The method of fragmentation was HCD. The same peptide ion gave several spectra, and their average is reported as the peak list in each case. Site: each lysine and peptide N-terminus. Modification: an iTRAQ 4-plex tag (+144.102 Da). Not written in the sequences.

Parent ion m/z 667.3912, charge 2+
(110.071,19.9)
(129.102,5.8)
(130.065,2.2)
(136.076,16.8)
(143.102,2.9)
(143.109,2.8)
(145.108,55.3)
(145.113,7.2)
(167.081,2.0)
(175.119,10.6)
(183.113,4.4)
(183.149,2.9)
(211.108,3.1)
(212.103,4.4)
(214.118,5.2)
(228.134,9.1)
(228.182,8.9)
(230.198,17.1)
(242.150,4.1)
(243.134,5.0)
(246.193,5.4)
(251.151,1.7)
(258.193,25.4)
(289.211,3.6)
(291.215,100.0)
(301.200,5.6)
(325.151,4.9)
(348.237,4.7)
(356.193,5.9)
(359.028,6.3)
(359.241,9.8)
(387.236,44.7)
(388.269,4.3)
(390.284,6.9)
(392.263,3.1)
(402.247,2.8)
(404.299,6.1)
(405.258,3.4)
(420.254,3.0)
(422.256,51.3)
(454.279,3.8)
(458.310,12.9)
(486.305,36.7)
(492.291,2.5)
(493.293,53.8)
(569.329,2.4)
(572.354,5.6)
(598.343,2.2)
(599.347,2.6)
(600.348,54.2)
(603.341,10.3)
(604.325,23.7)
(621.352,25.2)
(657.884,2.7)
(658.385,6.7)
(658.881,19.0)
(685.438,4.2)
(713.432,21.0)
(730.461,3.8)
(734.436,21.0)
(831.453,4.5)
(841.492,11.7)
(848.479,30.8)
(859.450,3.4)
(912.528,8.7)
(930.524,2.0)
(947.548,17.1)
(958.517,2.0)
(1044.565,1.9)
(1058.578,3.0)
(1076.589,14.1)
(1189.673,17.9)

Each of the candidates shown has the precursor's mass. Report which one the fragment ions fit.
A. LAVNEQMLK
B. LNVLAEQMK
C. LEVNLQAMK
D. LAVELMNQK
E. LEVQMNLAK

Option: C; peptide: LEVNLQAMK. b and y ions matched: 4 for A, 5 for B, 15 for C, 3 for D and 8 for E.

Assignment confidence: 99%
Assignments: y1 at 291.215 | y2 at 422.256 | y3 at 493.293 | y4 at 621.352 | y5 at 734.436 | y6 at 848.479 | y7 at 947.548 | y8 at 1076.589 | b1 at 258.193 | b2 at 387.236 | b3 at 486.305 | b4 at 600.348 | b5 at 713.432 | b6 at 841.492 | b7 at 912.528 | y4-H2O at 603.341 | y4-NH3 at 604.325 | y6-NH3 at 831.453 | y7-NH3 at 930.524 | y8-H2O at 1058.578 | a1 at 230.198 | a2 at 359.241 | a3 at 458.310 | a4 at 572.354 | a5 at 685.438 | p-H2O++ at 658.385 | p-NH3++ at 658.881 | int VN at 214.118 | int NL at 228.134 | int LQ at 242.150 | int NLQ at 356.193 | whole tag at 145.108